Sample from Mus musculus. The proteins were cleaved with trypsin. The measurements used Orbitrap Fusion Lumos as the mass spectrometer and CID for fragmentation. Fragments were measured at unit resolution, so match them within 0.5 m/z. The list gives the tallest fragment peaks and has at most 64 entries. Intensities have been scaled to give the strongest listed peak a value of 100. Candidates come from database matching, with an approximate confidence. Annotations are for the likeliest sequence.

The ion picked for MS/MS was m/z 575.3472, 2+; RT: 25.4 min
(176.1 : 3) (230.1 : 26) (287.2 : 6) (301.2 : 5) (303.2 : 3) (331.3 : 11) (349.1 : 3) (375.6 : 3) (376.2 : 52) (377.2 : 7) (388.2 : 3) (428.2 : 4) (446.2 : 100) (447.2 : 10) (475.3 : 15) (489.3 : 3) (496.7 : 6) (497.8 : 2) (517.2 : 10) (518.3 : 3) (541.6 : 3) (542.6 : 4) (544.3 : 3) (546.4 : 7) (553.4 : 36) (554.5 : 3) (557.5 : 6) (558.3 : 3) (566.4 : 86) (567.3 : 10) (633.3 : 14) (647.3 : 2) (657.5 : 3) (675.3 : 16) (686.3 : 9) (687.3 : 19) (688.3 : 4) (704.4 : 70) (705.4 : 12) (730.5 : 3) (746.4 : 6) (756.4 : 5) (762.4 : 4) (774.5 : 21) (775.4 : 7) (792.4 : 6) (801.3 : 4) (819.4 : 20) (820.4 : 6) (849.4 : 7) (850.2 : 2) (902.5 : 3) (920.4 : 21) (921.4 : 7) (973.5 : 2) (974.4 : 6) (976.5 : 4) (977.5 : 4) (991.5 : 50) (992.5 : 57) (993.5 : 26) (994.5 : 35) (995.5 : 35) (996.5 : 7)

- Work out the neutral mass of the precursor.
  By the relation M = (m/z − 1.00728) × 2, M is 1148.680 Da.

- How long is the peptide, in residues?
  It contains 7 residues.

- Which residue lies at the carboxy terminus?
  Lysine [K].

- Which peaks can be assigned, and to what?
  376.2 = y(1) +K[+229.1629] | 475.3 = y(2) +V | 633.3 = y(4) +GT | 762.4 = y(5) +E | 849.4 = y(6) +S | 301.2 = b(1) +[+229.1629]-A | 388.2 = b(2) +S | 517.2 = b(3) +E | 675.3 = b(5) +GT | 774.5 = b(6) +V | 756.4 = b(6)-H2O | 489.3 = a(3) | 647.3 = a(5) | 746.4 = a(6) | 566.4 = p-H2O++ | 377.2 = y(1) 13C | 518.3 = b(3) 13C | 775.4 = b(6) 13C

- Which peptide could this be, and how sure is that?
  1. [+229.1629]-ASEGTVK[+229.1629], strong, 90%

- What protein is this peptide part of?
  Replication factor C subunit 1 (Rfc1, P35601), residues 28 to 34.

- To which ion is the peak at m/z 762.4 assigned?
  That peak, m/z 762.4, is y(5): the last 5 residues (EGTVK), charge 1+.

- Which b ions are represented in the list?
  b1, b2, b3, b5 and b6.

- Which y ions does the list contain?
  y1, y2, y4, y5 and y6.